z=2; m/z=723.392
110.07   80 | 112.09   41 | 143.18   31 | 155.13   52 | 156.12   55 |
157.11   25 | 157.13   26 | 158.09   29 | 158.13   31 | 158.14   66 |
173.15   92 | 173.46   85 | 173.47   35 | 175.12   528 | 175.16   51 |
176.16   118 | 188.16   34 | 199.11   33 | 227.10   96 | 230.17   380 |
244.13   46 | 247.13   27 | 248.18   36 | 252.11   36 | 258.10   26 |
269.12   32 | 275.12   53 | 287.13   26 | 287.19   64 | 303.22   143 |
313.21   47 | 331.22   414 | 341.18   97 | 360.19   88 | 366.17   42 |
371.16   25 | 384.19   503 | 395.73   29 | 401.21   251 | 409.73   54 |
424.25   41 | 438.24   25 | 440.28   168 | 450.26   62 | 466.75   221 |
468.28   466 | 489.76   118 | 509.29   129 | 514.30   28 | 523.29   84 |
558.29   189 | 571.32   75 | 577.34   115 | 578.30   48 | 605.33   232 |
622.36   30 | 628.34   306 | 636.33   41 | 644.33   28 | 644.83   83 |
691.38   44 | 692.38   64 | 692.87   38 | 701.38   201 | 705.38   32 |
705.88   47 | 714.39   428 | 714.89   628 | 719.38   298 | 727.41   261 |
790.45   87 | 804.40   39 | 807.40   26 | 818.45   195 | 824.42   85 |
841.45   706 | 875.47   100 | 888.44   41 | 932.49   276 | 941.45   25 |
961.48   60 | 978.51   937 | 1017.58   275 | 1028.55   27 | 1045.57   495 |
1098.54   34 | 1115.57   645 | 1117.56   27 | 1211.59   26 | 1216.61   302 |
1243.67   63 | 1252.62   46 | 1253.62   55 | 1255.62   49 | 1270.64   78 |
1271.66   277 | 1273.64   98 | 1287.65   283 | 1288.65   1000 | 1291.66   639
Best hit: [TMT6plex]-THHNVGGLPER
Reliability: 0.99
Modified residues: a TMT 6/10/11-plex tag on the N-terminus | Bonds covered: 9 of 10 | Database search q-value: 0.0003 | Observed mass: 1444.769 Da | Order not fixed by the main ion series: P9-E10
Ion assignments:
| m/z | ion |
|---|---|
| 175.12 | y1 |
| 401.21 | y3 |
| 514.30 | y4 |
| 571.32 | y5 |
| 628.34 | y6 |
| 727.41 | y7 |
| 841.45 | y8 |
| 978.51 | y9 |
| 489.76 | y9++ |
| 1115.57 | y10 |
| 558.29 | y10++ |
| 331.22 | b1 |
| 468.28 | b2 |
| 605.33 | b3 |
| 719.38 | b4 |
| 818.45 | b5 |
| 409.73 | b5++ |
| 875.47 | b6 |
| 438.24 | b6++ |
| 932.49 | b7 |
| 466.75 | b7++ |
| 1045.57 | b8 |
| 523.29 | b8++ |
| 1271.66 | b10 |
| 636.33 | b10++ |
| 157.11 | y1-H2O |
| 158.09 | y1-NH3 |
| 287.13 | y2-NH3 |
| 384.19 | y3-NH3 |
| 824.42 | y8-NH3 |
| 961.48 | y9-NH3 |
| 1098.54 | y10-NH3 |
| 450.26 | b2-H2O |
| 1028.55 | b8-NH3 |
| 303.22 | a1 |
| 440.28 | a2 |
| 577.34 | a3 |
| 691.38 | a4 |
| 790.45 | a5 |
| 1017.58 | a8 |
| 1243.67 | a10 |
| 714.39 | p-H2O++ |
| 714.89 | p-NH3++ |
| 199.11 | int(PE-CO) |
| 227.10 | int(PE) |
| 247.13 | int(HH-CO) |
| 252.11 | int(HN) |
| 275.12 | int(HH) |
| 110.07 | H immonium |
| 112.09 | R-NH3 immonium |
| 230.17 | tag ion |

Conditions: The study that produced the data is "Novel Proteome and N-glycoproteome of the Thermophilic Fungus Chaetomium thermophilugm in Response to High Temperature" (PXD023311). Origin (species): Thermochaetoides thermophila. Experimental condition: strain: CGMCC 3.17990; material: mycelium; medium: CCM medium; time: 3 days growth; temperature: 30, 50 and 55 °C mixed in one TMT set; fraction: 17. Peptides were generated by digestion with trypsin. The spectra come from Q Exactive Plus, and fragmentation was by HCD.